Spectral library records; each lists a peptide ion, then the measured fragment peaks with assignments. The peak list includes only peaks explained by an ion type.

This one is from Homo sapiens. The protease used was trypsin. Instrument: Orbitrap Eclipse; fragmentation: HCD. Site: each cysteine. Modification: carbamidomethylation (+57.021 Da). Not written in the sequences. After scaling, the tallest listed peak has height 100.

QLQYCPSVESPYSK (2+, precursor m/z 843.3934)
<pre>
(133.042) 6 <immonium C(cam)>
(136.074) 7 <immonium Y>
(185.092) 7 <internal PS>
(214.154) 21 <a2>
(224.139) 14 <b2-H2O>
(225.124) 10 <b2-NH3>
(234.144) 11 <y2>
(242.149) 14 <b2>
(352.199) 10 <b3-H2O>
(353.181) 45 <b3-NH3>
(494.255) 36 <y4>
(500.234) 6 <internal PSVES>
(516.245) 12 <b4-NH3>
(577.263) 10 <y10++>
(581.291) 21 <y5>
(710.334) 19 <y6>
(834.384) 31 <precursor-H2O++>
(896.440) 13 <y8>
(975.465) 7 <y9-H2O>
(993.485) 100 <y9>
(1153.516) 41 <y10>
(1316.586) 41 <y11>
</pre>
Est. probability: 99%

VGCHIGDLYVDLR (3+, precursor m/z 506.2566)
<pre>
(136.076) 67 <immonium Y>
(175.118) 40 <y1>
(288.204) 100 <y2>
(403.230) 50 <y3>
(502.299) 47 <y4>
(739.315) 44 <b7>
(852.418) 46 <b8>
</pre>
Est. probability: 99%

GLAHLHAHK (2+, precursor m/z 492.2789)
<pre>
(129.102) 40 <y1-H2O>
(130.086) 30 <y1-NH3>
(143.118) 100 <a2>
(147.113) 36 <y1>
(171.112) 55 <b2>
(284.171) 39 <y2>
(700.387) 36 <b7>
(813.444) 46 <y7>
</pre>
Est. probability: 99%

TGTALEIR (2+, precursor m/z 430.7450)
<pre>
(131.081) 22 <a2>
(159.077) 33 <b2>
(175.119) 100 <y1>
(242.113) 20 <b3-H2O>
(288.203) 43 <y2>
(371.219) 40 <y7-H2O++>
(417.246) 55 <y3>
(530.328) 100 <y4>
(601.363) 99 <y5>
(702.415) 54 <y6>
(759.434) 51 <y7>
</pre>
Est. probability: 99%